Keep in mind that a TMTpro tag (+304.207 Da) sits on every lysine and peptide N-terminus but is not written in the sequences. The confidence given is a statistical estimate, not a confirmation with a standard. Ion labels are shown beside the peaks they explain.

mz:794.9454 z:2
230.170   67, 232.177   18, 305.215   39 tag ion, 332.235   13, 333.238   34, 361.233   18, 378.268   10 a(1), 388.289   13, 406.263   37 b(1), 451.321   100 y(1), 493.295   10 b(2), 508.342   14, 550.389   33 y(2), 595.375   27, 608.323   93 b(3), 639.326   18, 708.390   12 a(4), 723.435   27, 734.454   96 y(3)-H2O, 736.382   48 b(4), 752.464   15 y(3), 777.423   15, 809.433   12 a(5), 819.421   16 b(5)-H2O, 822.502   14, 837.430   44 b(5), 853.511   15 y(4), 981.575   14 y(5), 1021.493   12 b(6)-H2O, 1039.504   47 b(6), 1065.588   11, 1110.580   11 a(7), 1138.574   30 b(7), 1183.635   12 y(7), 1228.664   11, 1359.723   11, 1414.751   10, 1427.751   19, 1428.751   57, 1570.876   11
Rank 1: TSDQTW[Oxidation]VK
Posterior probability: 90%
Mods: oxidation on W6; Chemical formula: C58[13C]14H115N13[15N]4O22; Calculated mass: 1587.8754 Da; Error: +0.6 ppm; Share of listed intensity explained: 63%; Species: Mus musculus; Residues whose order the peaks leave open: none

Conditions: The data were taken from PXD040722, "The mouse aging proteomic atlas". Source species: Mus musculus. The sample: strain: C57BL/6J; genotype: wild type; mixed in run: ages 6, 15, 24 and 30 months. The proteins underwent trypsin digestion. The peptides were measured on Orbitrap Fusion Lumos.